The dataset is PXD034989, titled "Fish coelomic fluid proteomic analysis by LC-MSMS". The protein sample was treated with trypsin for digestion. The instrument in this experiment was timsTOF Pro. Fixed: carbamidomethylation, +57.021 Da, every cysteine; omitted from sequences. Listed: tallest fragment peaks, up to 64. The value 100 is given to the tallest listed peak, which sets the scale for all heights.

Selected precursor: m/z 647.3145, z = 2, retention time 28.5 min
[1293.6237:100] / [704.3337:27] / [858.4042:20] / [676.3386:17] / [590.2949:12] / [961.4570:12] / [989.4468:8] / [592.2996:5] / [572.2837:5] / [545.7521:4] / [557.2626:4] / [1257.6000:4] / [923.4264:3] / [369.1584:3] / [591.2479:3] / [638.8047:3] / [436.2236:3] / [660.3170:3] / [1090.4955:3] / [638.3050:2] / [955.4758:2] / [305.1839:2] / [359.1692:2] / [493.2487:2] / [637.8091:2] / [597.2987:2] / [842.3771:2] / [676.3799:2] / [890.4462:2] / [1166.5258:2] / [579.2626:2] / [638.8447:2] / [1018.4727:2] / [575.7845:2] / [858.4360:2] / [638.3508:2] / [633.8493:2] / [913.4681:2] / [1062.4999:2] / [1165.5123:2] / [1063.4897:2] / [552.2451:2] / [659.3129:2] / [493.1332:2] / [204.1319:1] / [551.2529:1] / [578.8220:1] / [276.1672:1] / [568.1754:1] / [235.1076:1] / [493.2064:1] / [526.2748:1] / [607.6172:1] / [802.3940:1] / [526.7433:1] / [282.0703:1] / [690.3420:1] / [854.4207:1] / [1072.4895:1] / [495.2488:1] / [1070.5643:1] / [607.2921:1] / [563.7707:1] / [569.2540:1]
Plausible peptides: {"RVDEGFPGMTGK": "secure, 99%"}
Modified residues: none | Elemental formula: C55H88N16O18S | Precursor mass error: -3.0 ppm | Cleavages seen: 7 of 11 | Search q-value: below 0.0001 | Protein: interstitial collagenase (MMP13, B5X4P7) | Measured neutral mass: 1292.614 Da | Residues whose order the peaks leave open: R1-D3, E4-G5, G11-K12
Ion assignments:
- 204.1319: y2
- 305.1839: y3
- 359.1692: internal-GFPG
- 436.2236: y4
- 493.2487: y5
- 545.7521: b10(2+)
- 557.2626: b5
- 572.2837: y6-18
- 590.2949: y6
- 638.3050: p-18(2+)
- 638.8047: p-17(2+)
- 676.3386: a6
- 704.3337: b6
- 858.4042: b8
- 923.4264: y9
- 961.4570: a9
- 989.4468: b9
- 1062.4999: a10
- 1072.4895: b10-18
- 1090.4955: b10
- 1293.6237: p